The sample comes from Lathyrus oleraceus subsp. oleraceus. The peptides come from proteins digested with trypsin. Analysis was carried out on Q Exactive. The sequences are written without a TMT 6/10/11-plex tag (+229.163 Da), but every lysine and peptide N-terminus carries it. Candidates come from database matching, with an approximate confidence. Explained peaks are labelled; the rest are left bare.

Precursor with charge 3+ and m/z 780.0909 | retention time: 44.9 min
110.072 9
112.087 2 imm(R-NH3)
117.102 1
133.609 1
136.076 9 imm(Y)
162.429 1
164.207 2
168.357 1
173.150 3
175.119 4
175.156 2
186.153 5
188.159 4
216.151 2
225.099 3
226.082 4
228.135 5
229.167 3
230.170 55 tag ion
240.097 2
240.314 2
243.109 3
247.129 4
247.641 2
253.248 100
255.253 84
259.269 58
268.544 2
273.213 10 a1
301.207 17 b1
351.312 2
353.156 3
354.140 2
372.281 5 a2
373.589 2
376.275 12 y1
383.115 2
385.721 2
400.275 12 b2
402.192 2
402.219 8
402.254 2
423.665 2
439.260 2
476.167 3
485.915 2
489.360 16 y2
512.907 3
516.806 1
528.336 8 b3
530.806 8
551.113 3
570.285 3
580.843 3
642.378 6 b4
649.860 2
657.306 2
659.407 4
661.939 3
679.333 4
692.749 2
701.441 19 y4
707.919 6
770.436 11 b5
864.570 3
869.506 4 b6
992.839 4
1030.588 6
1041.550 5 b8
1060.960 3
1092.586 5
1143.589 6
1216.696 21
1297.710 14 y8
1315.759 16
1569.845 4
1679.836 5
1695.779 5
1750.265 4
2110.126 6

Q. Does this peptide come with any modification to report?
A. Modifications to report: none.

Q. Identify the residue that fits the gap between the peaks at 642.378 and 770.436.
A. The gap amounts to 128.058; the matching residue is glutamine (Q) at residue mass 128.059.

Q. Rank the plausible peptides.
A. AVQNQVGDNYYRPDLK
P(correct): 99%

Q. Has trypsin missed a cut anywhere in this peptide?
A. No missed cleavages.

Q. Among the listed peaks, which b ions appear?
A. b1, b2, b3, b4, b5, b6 and b8.

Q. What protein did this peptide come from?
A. 60S ribosomal protein L28-2 (KIW84_045945, A0A9D4XQ49, Pisum sativum), residues 157 to 172.

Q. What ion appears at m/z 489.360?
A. The m/z 489.360 peak is y2, meaning the last 2 residues (LK), charge 1+.